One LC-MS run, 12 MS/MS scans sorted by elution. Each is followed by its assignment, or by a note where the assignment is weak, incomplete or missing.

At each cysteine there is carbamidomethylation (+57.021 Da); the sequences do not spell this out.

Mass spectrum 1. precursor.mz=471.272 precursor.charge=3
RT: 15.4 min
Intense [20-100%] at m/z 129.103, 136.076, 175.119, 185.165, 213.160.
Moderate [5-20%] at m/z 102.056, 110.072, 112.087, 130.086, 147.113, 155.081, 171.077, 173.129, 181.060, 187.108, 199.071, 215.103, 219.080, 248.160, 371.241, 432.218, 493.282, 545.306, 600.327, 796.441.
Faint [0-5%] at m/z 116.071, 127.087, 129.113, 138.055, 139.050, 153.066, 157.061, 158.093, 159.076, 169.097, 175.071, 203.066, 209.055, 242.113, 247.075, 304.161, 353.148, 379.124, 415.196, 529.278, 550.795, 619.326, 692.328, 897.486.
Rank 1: VIVDATGTQRPVR, probability 90%
Fragment assignments:
185.165,a2
175.119,y1
213.160,b2
600.327,y11^2
215.103,VD internal
371.241,y3
796.441,y7-NH3
187.108,VD-CO internal
493.282,y9^2
112.087,imm. R-NH3
550.795,y10^2
129.113,imm. R
159.076,TG internal
897.486,y8-NH3
158.093,y1-NH3

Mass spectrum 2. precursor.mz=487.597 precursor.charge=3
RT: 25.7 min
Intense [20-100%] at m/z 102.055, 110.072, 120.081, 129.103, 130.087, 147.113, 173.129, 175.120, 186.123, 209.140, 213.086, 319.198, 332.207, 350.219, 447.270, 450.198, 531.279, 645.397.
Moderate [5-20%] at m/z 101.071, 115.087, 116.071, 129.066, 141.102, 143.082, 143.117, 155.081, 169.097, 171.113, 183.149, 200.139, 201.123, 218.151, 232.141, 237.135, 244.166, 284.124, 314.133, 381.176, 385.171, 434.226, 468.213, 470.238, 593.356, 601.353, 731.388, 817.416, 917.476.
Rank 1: HVIPPGESLPDTAK, probability 99%
Fragment assignments:
129.103,y1-H2O
531.279,y5
350.219,b3
110.072,imm. H
102.055,imm. E
147.113,y1
213.086,PD internal
332.207,b3-H2O
319.198,y3
447.270,b4
130.087,y1-NH3
209.140,a2
237.135,b2
731.388,y7
201.123,y2-NH3
155.081,PG internal
817.416,b8
218.151,y2
200.139,y2-H2O
314.133,PDT internal
468.213,PPGES internal
434.226,y4
385.171,PDTA internal
381.176,PPGE internal
284.124,PGE internal

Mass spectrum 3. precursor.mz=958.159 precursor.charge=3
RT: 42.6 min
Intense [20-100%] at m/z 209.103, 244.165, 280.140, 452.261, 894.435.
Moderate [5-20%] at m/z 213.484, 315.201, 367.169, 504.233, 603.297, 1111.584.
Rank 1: AHASHVATLHTNHGDIVINLFGDHAPK, probability 90%
Fragment assignments:
209.103,b2
244.165,y2
280.140,b3
452.261,y4
603.297,b6
1111.584,y10
367.169,b4
504.233,b5
315.201,y3

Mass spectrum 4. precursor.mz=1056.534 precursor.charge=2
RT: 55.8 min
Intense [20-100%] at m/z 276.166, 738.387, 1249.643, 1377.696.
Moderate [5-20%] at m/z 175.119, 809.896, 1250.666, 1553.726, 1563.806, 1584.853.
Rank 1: VYSQASVGAPPMSVPHLDTR, probability 90%
Fragment assignments:
1249.643,y11
1377.696,y13
738.387,y6
276.166,y2
1563.806,y15
175.119,y1

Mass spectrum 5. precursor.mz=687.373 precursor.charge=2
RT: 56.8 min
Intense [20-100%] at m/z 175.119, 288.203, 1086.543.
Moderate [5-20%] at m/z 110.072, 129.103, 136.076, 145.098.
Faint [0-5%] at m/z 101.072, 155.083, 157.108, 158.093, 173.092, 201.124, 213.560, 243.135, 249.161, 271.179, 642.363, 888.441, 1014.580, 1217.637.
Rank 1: RGLSVESLEDLR, probability 90%
Fragment assignments:
288.203,y2
1086.543,b10
175.119,y1
642.363,b6
271.179,y2-NH3
201.124,LS internal
158.093,y1-NH3
1217.637,y11
243.135,LE internal
157.108,y1-H2O

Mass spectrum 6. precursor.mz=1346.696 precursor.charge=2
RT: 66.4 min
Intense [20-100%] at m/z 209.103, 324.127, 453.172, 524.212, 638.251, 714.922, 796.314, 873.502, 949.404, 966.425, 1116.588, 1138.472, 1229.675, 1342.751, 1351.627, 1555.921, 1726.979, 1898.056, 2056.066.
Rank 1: AHDEANSAGIGDLVLINETRPLSATK, probability 90%
Fragment assignments:
1342.751,y12
209.103,b2
1116.588,y10
1726.979,y16
966.425,b10
524.212,b5
1138.472,b12
324.127,b3
1229.675,y11
949.404,b10-NH3
638.251,b6
873.502,y8
796.314,b8
453.172,b4

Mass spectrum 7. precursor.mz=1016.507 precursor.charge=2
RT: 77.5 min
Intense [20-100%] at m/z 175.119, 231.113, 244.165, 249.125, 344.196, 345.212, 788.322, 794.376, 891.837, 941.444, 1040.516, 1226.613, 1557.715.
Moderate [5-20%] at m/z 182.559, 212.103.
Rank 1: FTILDSEWTEASGHLTPK, probability 90%
Fragment assignments:
344.196,b3-H2O
1226.613,y11
244.165,y2
1557.715,y14
345.212,y3
249.125,b2
231.113,b2-H2O

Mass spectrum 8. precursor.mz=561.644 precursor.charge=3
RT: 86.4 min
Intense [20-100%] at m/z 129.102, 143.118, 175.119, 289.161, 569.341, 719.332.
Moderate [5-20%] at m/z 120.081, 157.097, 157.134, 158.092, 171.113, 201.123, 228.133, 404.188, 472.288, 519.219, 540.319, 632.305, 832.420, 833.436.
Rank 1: VAGAAGIPTILSLDDGGR, probability 90%
Fragment assignments:
175.119,y1
719.332,y7
143.118,a2
289.161,y3
171.113,b2
519.219,y5
201.123,LS internal
832.420,y8
404.188,y4
632.305,y6
540.319,b7
228.133,b3
158.092,y1-NH3

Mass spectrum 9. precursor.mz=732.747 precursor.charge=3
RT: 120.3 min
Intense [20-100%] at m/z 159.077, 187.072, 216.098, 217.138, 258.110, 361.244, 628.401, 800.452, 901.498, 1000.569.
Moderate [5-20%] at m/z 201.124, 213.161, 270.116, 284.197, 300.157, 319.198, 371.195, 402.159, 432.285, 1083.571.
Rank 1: SAGADVVLIGEALVTGDPVATLK, probability 90%
Fragment assignments:
628.401,y6
901.498,y9
800.452,y8
1000.569,y10
361.244,y3
159.077,b2
258.110,GEA internal
187.072,AD internal
216.098,b3
371.195,IGEA internal
432.285,y4
300.157,IGE internal
201.124,VT internal
402.159,b5
1083.571,b12
284.197,LIG internal
213.161,VL internal

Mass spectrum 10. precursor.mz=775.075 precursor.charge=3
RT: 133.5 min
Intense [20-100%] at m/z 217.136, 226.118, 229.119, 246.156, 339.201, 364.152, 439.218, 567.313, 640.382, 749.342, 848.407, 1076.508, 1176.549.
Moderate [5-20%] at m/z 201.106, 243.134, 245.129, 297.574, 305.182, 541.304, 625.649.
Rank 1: (-17.03)-QVLDLGAQNLIVPMVSSAEEAR, probability 60%
Fragment assignments:
1076.508,y10
439.218,b4
749.342,y7
848.407,y8
246.156,y2

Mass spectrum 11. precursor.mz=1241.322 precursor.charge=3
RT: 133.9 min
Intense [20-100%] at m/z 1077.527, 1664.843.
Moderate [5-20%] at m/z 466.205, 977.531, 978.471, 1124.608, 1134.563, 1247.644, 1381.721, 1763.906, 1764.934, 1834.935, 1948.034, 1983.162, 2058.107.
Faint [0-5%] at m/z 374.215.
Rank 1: AGHAEPTSGVAVGLTQANLIAVPADWAFETLLFAQR, probability 90%
Fragment assignments:
1664.843,y14
1077.527,b12
1834.935,y16
1763.906,y15
466.205,b5
1381.721,y11
2058.107,b22
978.471,b11
1247.644,b14
1134.563,b13
1124.608,y9
1948.034,y17
977.531,y8
374.215,y3

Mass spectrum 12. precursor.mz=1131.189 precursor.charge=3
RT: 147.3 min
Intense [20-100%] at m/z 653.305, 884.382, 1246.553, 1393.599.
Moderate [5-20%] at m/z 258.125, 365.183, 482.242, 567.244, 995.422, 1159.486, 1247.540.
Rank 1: (-17.03)-QIAWNGLGYEEDPAGSLTLFSFQPGYSDSMK, probability 90%
Fragment assignments:
884.382,y8
653.305,b6
1393.599,y12
1246.553,y11
995.422,y9-NH3
567.244,y5
482.242,b4
1159.486,y10
365.183,y3
258.125,AW internal

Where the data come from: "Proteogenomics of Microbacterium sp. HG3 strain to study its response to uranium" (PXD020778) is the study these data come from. The material is from Microbacterium sp. Conditions of this sample: strain: HG3. The sample was digested using trypsin. Spectra were acquired on Q Exactive HF.